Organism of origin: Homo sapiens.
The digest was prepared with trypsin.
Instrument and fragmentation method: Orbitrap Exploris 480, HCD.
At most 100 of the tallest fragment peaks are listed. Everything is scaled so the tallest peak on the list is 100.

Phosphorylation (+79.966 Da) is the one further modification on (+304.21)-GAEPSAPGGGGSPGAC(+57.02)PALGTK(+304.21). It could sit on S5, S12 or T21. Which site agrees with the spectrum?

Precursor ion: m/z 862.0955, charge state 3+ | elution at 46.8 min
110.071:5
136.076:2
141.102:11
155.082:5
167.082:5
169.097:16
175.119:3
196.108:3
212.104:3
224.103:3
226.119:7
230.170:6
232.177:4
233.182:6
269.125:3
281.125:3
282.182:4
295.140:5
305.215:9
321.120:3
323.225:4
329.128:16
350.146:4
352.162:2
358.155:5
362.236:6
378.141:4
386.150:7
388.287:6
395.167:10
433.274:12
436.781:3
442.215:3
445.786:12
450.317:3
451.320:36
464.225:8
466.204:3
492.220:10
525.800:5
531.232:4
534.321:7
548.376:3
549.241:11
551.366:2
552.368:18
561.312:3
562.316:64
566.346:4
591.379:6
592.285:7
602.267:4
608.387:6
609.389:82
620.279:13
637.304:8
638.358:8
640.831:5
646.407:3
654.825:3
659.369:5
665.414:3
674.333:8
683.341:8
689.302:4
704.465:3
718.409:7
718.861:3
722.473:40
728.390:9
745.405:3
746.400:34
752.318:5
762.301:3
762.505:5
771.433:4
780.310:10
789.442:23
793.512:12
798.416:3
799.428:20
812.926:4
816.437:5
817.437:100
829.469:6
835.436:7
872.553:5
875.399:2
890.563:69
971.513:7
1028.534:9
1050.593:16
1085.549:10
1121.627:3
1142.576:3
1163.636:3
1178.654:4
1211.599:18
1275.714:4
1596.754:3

S12 is the modified position, so the peptide reads (+304.21)-GAEPSAPGGGGS(+79.97)PGAC(+57.02)PALGTK(+304.21). The modification must be on S12, not on S5, to fit b5 at 746.400, b6 at 817.437 and b10 at 1085.549. The fragment evidence, y3 at 609.389, y4 at 722.473 and y6 at 890.563, agrees with S12 but not with T21.

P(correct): 0.99
Labelled peaks:
141.102	int AP-CO
155.082	int PG
169.097	int AP
212.104	int PGG
226.119	int APG
269.125	int PGGG
282.182	int PAL
305.215	intact tag
329.128	int AC(+57.02)P
362.236	b1
386.150	int PGAC(+57.02)
433.274	b2
436.781	y6-H2O++
442.215	int C(+57.02)PAL
445.786	y6++
451.320	y1
525.800	y7++
534.321	a3
552.368	y2
562.316	b3
591.379	y3-H2O
609.389	y3
638.358	y10++
659.369	b4
704.465	y4-H2O
718.409	a5
722.473	y4
728.390	b5-H2O
746.400	b5
789.442	a6
793.512	y5
799.428	b6-H2O
817.437	b6
835.436	y16-H3PO4++
872.553	y6-H2O
890.563	y6
971.513	b8
1028.534	b9
1050.593	y7
1085.549	b10
1121.627	y8
1142.576	b11
1178.654	y9
1211.599	b12-H3PO4
1275.714	y10
1596.754	b16-H3PO4